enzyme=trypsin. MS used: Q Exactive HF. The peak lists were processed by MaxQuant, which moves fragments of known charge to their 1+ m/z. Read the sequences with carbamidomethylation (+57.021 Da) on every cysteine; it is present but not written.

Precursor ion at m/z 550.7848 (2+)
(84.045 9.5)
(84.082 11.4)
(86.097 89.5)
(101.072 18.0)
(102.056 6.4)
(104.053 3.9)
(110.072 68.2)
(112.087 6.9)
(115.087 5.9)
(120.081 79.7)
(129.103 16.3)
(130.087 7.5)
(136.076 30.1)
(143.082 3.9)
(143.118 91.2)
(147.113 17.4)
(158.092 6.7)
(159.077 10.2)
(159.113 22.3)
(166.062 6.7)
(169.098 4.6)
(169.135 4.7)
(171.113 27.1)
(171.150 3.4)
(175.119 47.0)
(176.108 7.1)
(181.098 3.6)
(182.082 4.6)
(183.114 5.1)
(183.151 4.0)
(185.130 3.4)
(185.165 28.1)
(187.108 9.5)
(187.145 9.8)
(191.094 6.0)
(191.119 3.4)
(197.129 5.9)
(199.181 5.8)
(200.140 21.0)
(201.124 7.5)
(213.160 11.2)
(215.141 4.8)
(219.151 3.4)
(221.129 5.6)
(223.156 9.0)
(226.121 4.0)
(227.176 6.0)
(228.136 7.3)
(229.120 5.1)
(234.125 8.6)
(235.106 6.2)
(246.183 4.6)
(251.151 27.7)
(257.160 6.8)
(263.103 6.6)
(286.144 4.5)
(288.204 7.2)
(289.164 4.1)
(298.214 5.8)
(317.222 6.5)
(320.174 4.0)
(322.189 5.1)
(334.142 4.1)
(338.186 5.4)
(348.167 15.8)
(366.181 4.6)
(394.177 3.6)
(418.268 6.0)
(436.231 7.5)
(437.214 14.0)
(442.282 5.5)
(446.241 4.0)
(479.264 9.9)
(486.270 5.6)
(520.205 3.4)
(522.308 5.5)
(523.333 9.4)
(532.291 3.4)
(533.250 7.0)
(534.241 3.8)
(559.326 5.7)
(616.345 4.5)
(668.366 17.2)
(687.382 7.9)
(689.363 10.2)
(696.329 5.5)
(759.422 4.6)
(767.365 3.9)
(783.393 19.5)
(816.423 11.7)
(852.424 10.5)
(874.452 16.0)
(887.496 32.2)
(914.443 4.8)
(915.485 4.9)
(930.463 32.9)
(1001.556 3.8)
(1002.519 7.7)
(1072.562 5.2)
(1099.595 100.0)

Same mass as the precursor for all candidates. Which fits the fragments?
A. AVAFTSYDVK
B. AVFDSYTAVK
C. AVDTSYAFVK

The answer is B, AVFDSYTAVK. Matching the b and y ions to the spectrum gives 4 for A, 8 for B and 5 for C.

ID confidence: 99%
Peak assignments:
immonium K-NH3	84.082
immonium F	120.081
y1-H2O+	129.103
y1-NH3+	130.087
immonium Y	136.076
a2+	143.118
y1+	147.113
b2+	171.113
y2+	246.183
y3+	317.222
y4+	418.268
y6+	668.366
y7+	783.393
y8+	930.463